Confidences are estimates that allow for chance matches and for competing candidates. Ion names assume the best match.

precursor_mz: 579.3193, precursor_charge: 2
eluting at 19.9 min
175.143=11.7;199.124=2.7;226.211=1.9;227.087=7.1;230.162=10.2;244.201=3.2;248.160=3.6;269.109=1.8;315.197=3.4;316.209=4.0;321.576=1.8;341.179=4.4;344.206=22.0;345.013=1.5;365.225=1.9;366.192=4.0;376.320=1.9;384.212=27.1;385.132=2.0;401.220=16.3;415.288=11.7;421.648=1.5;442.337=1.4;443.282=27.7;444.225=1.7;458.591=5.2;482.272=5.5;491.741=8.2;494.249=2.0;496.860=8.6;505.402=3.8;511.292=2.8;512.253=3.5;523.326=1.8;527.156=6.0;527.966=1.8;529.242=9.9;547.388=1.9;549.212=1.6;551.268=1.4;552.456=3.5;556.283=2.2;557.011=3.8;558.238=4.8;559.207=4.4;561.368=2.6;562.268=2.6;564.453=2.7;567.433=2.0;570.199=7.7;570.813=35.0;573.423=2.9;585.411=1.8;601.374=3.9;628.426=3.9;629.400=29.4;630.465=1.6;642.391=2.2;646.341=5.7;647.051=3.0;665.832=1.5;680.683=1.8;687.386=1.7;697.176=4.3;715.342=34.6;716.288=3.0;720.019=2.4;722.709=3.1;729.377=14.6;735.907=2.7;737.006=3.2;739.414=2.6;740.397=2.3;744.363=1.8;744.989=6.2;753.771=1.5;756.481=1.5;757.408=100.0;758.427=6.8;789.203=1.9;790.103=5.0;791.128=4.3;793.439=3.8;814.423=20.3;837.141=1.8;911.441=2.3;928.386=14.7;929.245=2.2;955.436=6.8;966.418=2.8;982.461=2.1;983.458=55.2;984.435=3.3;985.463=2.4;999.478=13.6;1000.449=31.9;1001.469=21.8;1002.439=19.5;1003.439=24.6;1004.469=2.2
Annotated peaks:
401.220: y3
715.342: y5
814.423: y6
344.206: b1
443.282: b2
757.408: b4
512.253: y4-NH3
739.414: b4-H2O
740.397: b4-NH3
316.209: a1
415.288: a2
601.374: a3
570.813: precursor-NH3^2+
Peptide: (+229.16)-NVWQPER
Match confidence: good, 90%
Not ruled out: none
Calculated mass: 1156.6192 Da; Bond coverage: 3 of 6; Protein match: Epsilon-sarcoglycan (Sgce, O70258); Position in protein: 189-195; Species: Mus musculus; Observed mass: 1156.624 Da

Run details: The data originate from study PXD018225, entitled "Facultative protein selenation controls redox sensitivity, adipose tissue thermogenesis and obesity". The sample was prepared from Mus musculus. The protease here was trypsin. Peptides were fragmented with CID and the spectra were recorded on LTQ Orbitrap Velos.